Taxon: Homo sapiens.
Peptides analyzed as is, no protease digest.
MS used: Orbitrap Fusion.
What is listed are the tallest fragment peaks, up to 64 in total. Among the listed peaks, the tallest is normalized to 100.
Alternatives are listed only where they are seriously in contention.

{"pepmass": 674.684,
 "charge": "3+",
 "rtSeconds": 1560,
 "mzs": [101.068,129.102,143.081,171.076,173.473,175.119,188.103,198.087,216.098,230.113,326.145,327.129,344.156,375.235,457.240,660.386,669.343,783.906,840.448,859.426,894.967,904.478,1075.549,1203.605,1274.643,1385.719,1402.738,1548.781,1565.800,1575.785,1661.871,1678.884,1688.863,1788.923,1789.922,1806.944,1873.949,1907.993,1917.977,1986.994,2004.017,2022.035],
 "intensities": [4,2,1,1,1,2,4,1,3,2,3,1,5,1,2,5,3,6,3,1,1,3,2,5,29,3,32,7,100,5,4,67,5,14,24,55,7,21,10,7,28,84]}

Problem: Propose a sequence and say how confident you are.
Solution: NTQIYKAQAQTDRESLR, confident

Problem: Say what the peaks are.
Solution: 1565.800 = y13, 2022.035 = p, 1678.884 = y14, 1806.944 = y15, 1402.738 = y12, 1274.643 = y11, 1789.922 = y15-NH3, 1907.993 = y16, 1788.923 = y15-H2O, 1548.781 = y13-NH3, 1203.605 = y10, 344.156 = b3, 1661.871 = y14-NH3, 188.103 = a2, 1385.719 = y12-NH3, 216.098 = b2, 326.145 = b3-H2O, 1075.549 = y9, 457.240 = b4, 175.119 = y1, 230.113 = internal TQ, 375.235 = y3, 327.129 = b3-NH3, 198.087 = b2-H2O, 859.426 = y7-NH3, 894.967 = y15-H2O++

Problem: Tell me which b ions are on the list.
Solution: b2, b3 and b4.

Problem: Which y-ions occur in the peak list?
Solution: y1, y3, y9, y10, y11, y12, y13, y14, y15 and y16.